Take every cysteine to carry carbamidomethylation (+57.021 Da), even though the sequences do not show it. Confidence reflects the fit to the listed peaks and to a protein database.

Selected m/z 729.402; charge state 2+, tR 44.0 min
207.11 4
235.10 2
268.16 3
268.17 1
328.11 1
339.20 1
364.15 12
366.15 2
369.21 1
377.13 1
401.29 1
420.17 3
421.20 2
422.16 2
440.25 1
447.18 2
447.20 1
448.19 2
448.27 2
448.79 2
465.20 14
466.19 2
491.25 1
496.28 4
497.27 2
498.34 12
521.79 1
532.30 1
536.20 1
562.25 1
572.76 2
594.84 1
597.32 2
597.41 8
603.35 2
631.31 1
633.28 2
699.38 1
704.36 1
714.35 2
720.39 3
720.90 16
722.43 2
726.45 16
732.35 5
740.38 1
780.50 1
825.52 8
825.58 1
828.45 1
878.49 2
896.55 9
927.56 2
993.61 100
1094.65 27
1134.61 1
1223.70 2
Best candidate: AYETPAVEVPLIR
P(correct): 99%
PTMs: none
Theoretical neutral mass: 1456.7926 Da
Matched intensity: 78%
Cleavages seen: 9 of 12
Observed mass: 1456.789 Da
Cleavage: one end was not made by the enzyme
Residues the ladder does not order: A1-Y2, L11-R13
What each peak is:
ion	m/z
a2+	207.11
b2+	235.10
internal PAV	268.16
b3+	364.15
internal TPAV	369.21
y3+	401.29
b4-H2O+	447.18
y8++	448.79
b4+	465.20
y4+	498.34
b5+	562.25
y5+	597.41
y11-H2O++	603.35
b6+	633.28
a7+	704.36
b7-H2O+	714.35
prec-H2O++	720.39
y6+	726.45
b7+	732.35
y7+	825.52
y8+	896.55
y9+	993.61
y10+	1094.65
y11+	1223.70

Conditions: Sample species: Caulobacter vibrioides NA1000. The sample: strain: NA1000; medium: PYE. Proteolysis was carried out with trypsin. The data come from timsTOF Pro.